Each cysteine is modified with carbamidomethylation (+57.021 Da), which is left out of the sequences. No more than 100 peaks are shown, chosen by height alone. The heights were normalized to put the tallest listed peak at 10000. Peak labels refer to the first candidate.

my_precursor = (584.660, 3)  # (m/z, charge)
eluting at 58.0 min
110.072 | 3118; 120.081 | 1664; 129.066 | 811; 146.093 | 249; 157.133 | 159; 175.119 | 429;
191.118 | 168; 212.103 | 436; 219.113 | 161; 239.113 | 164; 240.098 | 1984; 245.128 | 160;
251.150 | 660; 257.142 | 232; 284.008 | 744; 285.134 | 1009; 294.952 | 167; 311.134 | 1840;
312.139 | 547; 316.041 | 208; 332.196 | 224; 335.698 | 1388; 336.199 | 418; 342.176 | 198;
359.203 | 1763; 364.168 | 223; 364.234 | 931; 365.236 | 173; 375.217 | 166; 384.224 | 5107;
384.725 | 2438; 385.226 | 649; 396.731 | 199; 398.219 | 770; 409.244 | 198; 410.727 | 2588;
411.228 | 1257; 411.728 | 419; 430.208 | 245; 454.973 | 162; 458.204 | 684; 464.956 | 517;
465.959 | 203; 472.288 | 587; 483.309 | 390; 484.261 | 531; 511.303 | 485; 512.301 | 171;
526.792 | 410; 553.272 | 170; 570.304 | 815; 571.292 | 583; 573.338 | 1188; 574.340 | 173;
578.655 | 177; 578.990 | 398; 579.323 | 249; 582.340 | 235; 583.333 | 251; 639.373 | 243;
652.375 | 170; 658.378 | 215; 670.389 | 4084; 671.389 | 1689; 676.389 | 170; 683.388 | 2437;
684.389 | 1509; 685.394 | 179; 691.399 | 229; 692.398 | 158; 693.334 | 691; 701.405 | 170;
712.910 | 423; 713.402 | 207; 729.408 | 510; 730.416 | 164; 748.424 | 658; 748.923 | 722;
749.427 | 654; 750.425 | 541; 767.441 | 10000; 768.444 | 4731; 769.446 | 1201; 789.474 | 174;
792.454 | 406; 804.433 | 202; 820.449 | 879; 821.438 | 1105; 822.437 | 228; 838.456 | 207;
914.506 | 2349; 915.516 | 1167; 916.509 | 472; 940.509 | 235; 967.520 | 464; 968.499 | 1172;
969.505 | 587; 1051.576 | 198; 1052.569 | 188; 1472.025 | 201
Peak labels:
175.119  y1
359.203  y3
472.288  y4
573.338  y5
670.389  y6
335.698  y6^2
767.441  y7
384.224  y7^2
914.506  y8
1051.576  y9
639.373  y11^2
712.910  y12^2
748.424  y13^2
701.405  b6
838.456  b7
245.128  y2-NH3
342.176  y3-NH3
652.375  y6-H2O
375.217  y7-H2O^2
239.113  b2-H2O
240.098  b2-NH3
311.134  b3-NH3
458.204  b4-NH3
570.304  b5-H2O
571.292  b5-NH3
683.388  b6-H2O
820.449  b7-H2O
821.438  b7-NH3
410.727  b7-H2O^2
967.520  b8-H2O
968.499  b8-NH3
484.261  b8-H2O^2
578.655  parent-H2O^3
191.118  int(AF-CO)
219.113  int(AF)
251.150  int(LH)
285.134  int(HF)
332.196  int(AFL)
364.234  int(LLH)
398.219  int(LHF)
409.244  int(PPTL)
511.303  int(FLLH)
110.072  immonium H
120.081  immonium F
312.139  b3-NH3 isotope
336.199  y6^2 isotope
365.236  int(LLH) isotope
384.725  y7^2 isotope
385.226  y7^2 2nd isotope
411.228  b7-H2O^2 isotope
411.728  b7-H2O^2 2nd isotope
574.340  y5 isotope
671.389  y6 isotope
684.389  b6-H2O isotope
685.394  b6-H2O 2nd isotope
748.923  y13^2 isotope
749.427  y13^2 2nd isotope
768.444  y7 isotope
769.446  y7 2nd isotope
822.437  b7-NH3 isotope
915.516  y8 isotope
969.505  b8-NH3 isotope
Proposed peptide: QQAFLLHFPPTLPSR - confident, 99%
Modifications: none
Elemental formula: C83H126N22O20
Calculated mass: 1750.9519 Da
Backbone bonds with an ion: 11 of 14
Source protein: Chromosome transmission fidelity protein 18 homolog (CHTF18, Q8WVB6)
Position in protein: 503-517
Organism: Homo sapiens
Residues the ladder does not order: P13-S14

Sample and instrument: Origin (species): Homo sapiens. Cleavage enzyme: trypsin. The fragments were produced by HCD.